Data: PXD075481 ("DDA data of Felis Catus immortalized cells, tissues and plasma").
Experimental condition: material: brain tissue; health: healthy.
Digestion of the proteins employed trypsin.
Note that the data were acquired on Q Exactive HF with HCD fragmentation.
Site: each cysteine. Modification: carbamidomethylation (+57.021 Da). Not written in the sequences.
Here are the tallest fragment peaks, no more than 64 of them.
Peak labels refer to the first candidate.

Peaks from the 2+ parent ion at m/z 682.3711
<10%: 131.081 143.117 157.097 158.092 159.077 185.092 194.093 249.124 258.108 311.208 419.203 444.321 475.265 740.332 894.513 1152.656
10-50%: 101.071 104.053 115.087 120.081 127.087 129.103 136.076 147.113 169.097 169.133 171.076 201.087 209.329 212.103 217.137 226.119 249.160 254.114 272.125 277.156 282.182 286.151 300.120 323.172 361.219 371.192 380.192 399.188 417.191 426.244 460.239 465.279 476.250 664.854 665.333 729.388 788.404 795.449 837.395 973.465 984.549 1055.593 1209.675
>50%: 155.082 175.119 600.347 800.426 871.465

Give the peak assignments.
175.119,y1 +R
600.347,y6
729.388,y7 +E
800.426,y8 +A
871.465,y9 +A
984.549,y10 +L
1055.593,y11 +A
155.082,b2 +GP
212.103,b3 +G
380.192,b5 +PA
158.092,y1-NH3
194.093,b3-H2O
475.265,b6-H2O
127.087,a2
226.119,int GPA
254.114,int AAE-H2O
272.125,int AAE
282.182,int PAL
323.172,int PGPA

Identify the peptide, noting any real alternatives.
GPGPALAAEPAGSLR [confident]

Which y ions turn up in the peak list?
y1, y6, y7, y8, y9, y10 and y11.

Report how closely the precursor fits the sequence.
The mass error is +1.5 ppm, as the calculated m/z is 682.3701.

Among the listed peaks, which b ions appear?
b2, b3 and b5.

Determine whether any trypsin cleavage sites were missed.
No missed cleavages.